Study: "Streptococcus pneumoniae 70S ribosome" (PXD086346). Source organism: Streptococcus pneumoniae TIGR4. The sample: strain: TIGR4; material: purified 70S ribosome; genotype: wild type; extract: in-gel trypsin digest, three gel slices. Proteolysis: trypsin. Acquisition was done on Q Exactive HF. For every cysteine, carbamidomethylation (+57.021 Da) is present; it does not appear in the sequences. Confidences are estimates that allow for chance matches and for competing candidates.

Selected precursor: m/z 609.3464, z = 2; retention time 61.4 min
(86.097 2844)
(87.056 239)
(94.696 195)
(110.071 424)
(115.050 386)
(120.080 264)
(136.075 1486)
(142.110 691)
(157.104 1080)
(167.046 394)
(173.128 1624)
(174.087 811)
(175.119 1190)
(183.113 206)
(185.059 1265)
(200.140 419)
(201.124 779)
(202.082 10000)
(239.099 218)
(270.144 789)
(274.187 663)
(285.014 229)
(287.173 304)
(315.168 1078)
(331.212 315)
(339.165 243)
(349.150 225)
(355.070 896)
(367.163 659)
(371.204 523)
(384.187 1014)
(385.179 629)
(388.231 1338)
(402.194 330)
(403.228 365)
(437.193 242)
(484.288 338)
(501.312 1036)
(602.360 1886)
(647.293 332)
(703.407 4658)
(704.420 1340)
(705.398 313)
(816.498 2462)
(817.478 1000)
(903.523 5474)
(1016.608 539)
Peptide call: SNISLTTLGGVR
Assignment confidence: 99%
Formula: C51H92N16O18
Monoisotopic mass: 1216.6776 Da
Explained intensity: 77%
Cleavages seen: 10 of 11
Precursor neutral mass: 1216.678 Da
Annotation:
175.119: y1
274.187: y2
331.212: y3
388.231: y4
501.312: y5
602.360: y6
703.407: y7
816.498: y8
903.523: y9
1016.608: y10
202.082: b2
315.168: b3
402.194: b4
371.204: y4-17
484.288: y5-17
185.059: b2-17
384.187: b4-18
174.087: a2
287.173: a3
115.050: internal-GG
173.128: internal-IS-28
183.113: internal-IS-18
201.124: internal-IS
86.097: Imm-L/I
87.056: Imm-N